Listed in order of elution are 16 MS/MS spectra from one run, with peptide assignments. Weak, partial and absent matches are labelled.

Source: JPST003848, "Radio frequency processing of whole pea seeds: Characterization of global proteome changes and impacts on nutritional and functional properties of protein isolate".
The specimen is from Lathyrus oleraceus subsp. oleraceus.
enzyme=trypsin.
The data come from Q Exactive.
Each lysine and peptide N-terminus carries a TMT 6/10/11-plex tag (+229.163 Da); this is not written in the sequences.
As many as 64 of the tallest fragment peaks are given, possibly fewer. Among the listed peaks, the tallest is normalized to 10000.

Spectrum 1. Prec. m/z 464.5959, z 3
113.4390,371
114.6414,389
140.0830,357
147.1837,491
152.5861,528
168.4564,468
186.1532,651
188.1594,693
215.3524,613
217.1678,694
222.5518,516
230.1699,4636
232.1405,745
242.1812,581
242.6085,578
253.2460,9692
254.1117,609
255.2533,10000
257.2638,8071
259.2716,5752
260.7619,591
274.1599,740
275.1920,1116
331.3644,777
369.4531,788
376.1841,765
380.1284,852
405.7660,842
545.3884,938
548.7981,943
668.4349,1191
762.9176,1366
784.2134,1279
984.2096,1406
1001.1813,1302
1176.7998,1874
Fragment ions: none made
Ranked matches: no confident match

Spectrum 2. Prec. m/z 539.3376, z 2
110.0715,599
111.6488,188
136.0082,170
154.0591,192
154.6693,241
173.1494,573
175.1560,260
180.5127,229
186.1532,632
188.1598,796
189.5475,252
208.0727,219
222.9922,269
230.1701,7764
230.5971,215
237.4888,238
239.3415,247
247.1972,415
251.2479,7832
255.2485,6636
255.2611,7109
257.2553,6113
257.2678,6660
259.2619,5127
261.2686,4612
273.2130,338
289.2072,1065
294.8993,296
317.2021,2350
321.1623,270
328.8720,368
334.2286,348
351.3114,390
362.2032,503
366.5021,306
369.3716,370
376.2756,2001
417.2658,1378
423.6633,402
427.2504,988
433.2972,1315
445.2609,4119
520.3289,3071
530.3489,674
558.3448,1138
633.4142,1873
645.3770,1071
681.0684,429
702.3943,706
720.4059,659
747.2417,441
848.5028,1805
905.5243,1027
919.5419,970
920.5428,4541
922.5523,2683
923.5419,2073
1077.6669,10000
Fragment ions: [(376.2756, "y1 +K"), (433.2972, "y2 +G"), (520.3289, "y3 +S"), (633.4142, "y4 +L"), (445.2609, "b3 +TGG"), (558.3448, "b4 +L"), (645.3770, "b5 +S"), (702.3943, "b6 +G"), (427.2504, "b3-H2O"), (417.2658, "a3"), (530.3489, "a4"), (1077.6669, "p"), (230.1701, "tag ion")]
Ranked matches: {"TGGLSGK": "35%"}

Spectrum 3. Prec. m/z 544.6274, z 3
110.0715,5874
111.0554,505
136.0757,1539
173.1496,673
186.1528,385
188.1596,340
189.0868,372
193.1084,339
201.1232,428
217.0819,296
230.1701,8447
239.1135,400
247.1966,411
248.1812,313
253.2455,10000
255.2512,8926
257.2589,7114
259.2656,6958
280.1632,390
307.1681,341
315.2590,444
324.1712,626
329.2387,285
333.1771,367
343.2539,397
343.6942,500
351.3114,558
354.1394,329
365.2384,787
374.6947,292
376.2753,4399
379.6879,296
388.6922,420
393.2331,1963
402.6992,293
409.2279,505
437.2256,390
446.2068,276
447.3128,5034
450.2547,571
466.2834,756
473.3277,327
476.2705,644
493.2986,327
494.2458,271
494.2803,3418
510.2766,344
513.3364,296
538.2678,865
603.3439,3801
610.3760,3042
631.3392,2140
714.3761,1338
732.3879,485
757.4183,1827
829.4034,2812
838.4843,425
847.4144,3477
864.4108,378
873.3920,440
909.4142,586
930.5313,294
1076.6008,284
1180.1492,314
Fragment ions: none made
Ranked matches: no confident match

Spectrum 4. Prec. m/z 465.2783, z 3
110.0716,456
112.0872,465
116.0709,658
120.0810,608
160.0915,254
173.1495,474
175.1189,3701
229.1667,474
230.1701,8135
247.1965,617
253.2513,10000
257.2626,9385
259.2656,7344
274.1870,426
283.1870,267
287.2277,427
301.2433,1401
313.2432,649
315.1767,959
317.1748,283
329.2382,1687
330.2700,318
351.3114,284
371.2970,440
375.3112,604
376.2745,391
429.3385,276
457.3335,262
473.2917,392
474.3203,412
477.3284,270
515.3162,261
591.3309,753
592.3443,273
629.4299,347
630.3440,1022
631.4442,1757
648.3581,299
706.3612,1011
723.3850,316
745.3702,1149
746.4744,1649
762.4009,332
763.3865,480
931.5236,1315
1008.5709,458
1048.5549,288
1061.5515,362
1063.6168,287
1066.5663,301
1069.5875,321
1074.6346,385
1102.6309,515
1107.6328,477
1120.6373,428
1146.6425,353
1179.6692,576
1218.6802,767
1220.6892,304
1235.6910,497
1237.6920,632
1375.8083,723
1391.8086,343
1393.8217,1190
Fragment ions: [(175.1189, "y1 +R"), (274.1870, "y2 +V"), (631.4442, "y3 +K"), (746.4744, "y4 +D"), (1107.6328, "y7 +FVD"), (648.3581, "b4"), (763.3865, "b5 +D"), (1120.6373, "b6 +K"), (515.3162, "b3-H2O"), (630.3440, "b4-H2O"), (745.3702, "b5-H2O"), (1102.6309, "b6-H2O"), (1393.8217, "p"), (112.0872, "imm(R-NH3)"), (120.0810, "imm(F)"), (230.1701, "tag ion")]
Ranked matches: {"GFVDDKVR": "75%"}

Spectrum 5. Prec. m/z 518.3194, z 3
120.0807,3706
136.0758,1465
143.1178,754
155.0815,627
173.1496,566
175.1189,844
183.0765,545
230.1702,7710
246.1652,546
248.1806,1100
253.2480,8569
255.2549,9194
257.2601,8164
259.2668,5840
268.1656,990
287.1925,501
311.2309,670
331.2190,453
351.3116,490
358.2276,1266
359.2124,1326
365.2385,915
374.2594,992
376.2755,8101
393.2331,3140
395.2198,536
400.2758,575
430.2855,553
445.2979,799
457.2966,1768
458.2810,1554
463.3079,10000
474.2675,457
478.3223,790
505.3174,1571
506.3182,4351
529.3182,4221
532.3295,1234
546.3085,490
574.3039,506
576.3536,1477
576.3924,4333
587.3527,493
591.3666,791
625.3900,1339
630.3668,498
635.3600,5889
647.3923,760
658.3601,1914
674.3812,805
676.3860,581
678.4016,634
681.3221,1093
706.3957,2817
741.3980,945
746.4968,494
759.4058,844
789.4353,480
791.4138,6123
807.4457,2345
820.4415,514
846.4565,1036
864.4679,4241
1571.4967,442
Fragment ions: [(376.2755, "y1 +K"), (463.3079, "y2 +S"), (576.3924, "y3 +I"), (746.4968, "y5 +GI"), (393.2331, "b1 +Y"), (506.3182, "b2 +I"), (635.3600, "b3 +E"), (706.3957, "b4 +A"), (807.4457, "b5 +T"), (864.4679, "b6 +G"), (445.2979, "y2-H2O"), (789.4353, "b5-H2O"), (846.4565, "b6-H2O"), (365.2385, "a1"), (478.3223, "a2"), (678.4016, "a4"), (136.0758, "imm(Y)"), (230.1702, "tag ion")]
Ranked matches: {"YIEATGIISK": "99%"}
Chemical formula: C66[13C]8H123N13[15N]2O20; From protein: Mitochondrial import inner membrane translocase subunit (KIW84_053170, A0A9D5AGB5); Order not fixed by the main ion series: none
Apparently also in the isolation window: EVAFDIAAEK/3 at m/z 517.63, with b2 458.2810, y2 505.3174, b3 529.3182, y3 576.3536, y4 647.3923, b4 676.3860, b5 791.4138

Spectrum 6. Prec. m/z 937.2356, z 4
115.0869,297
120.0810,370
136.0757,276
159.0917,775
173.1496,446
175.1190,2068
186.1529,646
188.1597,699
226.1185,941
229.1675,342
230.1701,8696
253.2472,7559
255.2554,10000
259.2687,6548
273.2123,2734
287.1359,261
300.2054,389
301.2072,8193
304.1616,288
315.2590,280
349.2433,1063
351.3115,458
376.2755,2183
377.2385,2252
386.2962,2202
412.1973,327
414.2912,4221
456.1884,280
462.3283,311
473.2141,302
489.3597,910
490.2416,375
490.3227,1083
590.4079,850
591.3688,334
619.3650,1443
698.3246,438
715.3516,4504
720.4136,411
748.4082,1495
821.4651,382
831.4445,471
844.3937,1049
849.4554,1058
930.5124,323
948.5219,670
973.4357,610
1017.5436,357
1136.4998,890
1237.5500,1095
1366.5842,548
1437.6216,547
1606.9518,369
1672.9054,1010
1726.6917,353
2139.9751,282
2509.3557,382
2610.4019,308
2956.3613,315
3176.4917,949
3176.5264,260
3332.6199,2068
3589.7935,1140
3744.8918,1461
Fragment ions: none made
Ranked matches: no confident match

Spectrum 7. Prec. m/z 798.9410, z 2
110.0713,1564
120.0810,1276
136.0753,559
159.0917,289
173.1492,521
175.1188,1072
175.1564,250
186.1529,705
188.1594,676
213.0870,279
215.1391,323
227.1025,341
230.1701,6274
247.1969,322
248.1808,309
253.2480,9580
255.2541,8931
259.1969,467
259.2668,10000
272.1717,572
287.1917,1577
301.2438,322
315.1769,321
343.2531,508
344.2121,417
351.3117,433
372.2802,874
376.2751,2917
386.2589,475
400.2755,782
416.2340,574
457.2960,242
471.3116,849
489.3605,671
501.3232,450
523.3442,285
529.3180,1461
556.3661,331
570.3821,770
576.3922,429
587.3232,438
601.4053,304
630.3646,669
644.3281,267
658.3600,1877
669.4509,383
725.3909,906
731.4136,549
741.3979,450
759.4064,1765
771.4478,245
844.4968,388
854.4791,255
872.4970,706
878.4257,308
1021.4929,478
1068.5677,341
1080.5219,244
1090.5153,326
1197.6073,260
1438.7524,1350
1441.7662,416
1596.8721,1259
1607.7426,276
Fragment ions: none made
Ranked matches: no reliable match

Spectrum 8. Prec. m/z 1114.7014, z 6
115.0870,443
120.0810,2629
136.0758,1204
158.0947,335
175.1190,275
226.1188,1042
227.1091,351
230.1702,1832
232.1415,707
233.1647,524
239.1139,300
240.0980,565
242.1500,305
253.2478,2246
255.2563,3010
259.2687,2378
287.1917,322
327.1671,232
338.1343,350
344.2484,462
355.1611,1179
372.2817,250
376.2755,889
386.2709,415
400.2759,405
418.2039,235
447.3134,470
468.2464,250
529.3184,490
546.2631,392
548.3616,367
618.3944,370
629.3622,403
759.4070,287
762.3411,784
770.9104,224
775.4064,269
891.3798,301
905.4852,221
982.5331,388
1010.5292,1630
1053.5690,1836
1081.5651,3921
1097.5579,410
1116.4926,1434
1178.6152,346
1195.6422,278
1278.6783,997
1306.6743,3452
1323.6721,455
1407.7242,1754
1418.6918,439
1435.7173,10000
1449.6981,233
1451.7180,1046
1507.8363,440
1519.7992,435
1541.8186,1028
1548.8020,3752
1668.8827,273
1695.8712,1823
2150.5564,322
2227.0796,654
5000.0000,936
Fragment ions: none made
Ranked matches: not identified

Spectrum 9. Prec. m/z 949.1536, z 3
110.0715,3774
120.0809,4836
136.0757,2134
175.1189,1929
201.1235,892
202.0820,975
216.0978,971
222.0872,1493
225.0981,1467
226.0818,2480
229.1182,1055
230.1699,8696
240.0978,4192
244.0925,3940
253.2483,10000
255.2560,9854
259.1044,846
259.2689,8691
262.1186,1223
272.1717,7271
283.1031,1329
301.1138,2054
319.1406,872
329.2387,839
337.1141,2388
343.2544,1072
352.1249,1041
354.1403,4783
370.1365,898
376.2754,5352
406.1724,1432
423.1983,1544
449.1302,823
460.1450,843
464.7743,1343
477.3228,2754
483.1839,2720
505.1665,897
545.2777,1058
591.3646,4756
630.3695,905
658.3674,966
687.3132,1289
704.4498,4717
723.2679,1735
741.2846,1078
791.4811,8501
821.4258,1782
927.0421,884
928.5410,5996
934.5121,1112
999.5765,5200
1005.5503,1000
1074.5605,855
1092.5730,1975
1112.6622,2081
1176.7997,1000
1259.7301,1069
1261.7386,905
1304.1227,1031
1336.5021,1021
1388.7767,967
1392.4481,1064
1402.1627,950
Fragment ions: [(175.1189, "y1 +R"), (272.1717, "y2 +P"), (545.2777, "b3 +EGE"), (658.3674, "b4 +I"), (821.4258, "b5 +Y"), (934.5121, "b6 +L"), (1005.5503, "b7 +A"), (1092.5730, "b8 +S"), (1074.5605, "b8-H2O"), (630.3695, "a4"), (136.0757, "imm(Y)"), (230.1699, "tag ion")]
Ranked matches: {"EGEIYLASPYTAAASALTGYVTDPR": "70%"}

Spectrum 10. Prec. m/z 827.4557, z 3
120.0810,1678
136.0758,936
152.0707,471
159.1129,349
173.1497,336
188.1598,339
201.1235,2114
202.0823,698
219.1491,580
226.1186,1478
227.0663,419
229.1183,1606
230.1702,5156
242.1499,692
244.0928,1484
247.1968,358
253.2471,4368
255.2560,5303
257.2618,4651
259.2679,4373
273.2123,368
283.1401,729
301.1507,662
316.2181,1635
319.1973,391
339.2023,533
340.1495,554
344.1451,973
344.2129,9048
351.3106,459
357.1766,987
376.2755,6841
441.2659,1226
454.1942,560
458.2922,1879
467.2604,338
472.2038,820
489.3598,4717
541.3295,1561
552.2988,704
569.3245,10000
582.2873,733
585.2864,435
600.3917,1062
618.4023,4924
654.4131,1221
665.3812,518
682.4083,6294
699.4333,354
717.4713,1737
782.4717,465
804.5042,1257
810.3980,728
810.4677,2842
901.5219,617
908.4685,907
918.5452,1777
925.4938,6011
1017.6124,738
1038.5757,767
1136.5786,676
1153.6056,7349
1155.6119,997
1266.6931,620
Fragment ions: none made
Ranked matches: no confident match

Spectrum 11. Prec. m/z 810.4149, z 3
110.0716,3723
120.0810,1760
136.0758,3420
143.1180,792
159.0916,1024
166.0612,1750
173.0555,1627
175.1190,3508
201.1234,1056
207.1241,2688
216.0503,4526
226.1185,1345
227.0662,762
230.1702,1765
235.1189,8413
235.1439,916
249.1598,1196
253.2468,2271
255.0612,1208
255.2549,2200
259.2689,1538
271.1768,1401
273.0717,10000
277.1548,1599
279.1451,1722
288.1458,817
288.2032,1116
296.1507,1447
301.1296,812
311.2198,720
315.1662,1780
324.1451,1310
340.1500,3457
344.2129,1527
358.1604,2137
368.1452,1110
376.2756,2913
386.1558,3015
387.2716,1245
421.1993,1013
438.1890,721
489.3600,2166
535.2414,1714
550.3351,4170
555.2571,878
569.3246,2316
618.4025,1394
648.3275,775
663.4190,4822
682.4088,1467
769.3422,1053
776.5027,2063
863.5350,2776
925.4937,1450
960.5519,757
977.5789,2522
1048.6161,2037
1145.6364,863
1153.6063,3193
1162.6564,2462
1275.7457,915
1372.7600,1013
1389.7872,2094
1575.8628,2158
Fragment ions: none made
Ranked matches: none found
Seems to contain ions of: NPQLQDLDIFVNSVEIK/3 at m/z 810.79, with y1 376.2756, y2 489.3600, b3 569.3246, y3 618.4025, b4 682.4088, b6 925.4937, b8 1153.6063

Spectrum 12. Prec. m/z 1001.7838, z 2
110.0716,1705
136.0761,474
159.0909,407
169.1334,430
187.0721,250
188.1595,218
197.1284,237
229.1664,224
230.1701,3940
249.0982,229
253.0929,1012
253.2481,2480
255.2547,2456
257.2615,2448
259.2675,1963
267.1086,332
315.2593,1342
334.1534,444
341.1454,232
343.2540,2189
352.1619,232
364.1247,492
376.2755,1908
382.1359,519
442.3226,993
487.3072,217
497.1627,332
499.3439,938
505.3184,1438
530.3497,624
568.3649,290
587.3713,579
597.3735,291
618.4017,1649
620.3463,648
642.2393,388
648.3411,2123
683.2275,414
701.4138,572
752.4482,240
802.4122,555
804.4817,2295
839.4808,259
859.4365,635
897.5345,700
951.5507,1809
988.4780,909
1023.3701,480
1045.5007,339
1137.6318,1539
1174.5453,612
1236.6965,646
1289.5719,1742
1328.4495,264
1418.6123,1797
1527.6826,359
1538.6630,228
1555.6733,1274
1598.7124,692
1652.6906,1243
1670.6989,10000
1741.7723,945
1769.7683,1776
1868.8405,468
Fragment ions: none made
Ranked matches: unknown

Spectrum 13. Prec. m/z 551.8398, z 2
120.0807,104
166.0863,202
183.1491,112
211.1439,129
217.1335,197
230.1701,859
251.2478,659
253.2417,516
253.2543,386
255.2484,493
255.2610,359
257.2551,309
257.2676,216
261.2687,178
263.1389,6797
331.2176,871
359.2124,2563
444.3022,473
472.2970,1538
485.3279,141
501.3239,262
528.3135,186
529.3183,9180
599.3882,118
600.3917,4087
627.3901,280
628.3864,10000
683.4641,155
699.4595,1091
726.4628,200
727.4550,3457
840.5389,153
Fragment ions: none made
Ranked matches: no reliable match

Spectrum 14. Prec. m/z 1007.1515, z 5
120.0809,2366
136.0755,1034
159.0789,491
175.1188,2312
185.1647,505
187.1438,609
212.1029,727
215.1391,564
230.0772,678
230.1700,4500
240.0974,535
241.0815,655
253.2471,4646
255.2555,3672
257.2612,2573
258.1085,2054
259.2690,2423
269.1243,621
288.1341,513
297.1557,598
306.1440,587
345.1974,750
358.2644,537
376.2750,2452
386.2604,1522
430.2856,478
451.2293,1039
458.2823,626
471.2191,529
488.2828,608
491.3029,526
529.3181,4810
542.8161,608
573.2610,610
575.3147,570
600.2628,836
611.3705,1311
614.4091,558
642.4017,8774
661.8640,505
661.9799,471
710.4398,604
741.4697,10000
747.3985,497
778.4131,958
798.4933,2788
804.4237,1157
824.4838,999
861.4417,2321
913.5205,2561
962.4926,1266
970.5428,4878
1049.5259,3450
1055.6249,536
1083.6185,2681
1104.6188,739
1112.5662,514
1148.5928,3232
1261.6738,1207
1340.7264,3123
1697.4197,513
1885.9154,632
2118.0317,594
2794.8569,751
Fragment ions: none made
Ranked matches: none found

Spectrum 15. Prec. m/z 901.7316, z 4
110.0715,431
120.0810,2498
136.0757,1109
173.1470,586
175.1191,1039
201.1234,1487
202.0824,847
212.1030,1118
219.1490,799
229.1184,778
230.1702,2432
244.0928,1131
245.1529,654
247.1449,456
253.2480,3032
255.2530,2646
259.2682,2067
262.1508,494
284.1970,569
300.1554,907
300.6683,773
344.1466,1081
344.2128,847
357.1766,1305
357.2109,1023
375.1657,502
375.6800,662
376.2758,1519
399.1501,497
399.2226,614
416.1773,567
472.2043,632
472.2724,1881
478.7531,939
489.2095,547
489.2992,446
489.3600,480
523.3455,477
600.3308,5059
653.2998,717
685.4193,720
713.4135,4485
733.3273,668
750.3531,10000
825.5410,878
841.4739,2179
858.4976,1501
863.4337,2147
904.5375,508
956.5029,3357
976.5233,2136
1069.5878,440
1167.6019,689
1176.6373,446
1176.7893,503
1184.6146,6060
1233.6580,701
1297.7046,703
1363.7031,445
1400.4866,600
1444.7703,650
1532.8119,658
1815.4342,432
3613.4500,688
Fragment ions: none made
Ranked matches: none found

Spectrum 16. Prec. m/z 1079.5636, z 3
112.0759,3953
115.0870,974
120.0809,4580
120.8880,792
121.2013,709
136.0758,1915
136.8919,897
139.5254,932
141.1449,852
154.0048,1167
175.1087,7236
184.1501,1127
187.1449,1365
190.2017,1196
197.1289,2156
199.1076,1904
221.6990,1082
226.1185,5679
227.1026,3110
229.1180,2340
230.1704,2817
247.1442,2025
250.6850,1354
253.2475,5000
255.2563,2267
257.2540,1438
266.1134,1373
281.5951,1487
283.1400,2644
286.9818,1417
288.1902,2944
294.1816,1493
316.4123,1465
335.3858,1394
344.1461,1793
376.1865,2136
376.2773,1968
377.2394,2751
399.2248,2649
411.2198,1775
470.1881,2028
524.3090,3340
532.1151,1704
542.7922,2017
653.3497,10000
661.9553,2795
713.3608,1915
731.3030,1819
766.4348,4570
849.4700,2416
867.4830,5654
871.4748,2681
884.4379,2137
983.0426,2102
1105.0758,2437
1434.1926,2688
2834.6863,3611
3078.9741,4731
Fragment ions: none made
Ranked matches: no reliable match